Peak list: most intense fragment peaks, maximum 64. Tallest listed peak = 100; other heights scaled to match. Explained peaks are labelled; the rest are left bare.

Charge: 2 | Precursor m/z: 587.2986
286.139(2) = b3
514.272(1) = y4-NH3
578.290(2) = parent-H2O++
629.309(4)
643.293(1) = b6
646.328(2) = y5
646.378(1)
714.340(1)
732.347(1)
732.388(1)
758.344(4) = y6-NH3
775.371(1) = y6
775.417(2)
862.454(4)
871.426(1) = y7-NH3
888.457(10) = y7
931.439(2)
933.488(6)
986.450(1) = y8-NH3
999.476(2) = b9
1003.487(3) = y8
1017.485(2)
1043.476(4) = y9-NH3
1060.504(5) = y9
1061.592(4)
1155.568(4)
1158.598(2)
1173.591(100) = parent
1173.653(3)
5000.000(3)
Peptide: LGDLEDEARR 99%
Mass error: +3.5 ppm
Explained intensity: 78%
Bonds covered: 7 of 9
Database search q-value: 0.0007
Residues whose order the peaks leave open: E7-R9

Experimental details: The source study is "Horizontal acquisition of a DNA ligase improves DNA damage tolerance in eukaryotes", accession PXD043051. The analysed material came from Adineta vaga. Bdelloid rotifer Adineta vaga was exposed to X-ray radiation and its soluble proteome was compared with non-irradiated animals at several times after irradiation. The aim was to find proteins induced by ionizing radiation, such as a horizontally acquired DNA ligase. Protein cleavage by trypsin. Which instrument? timsTOF Pro.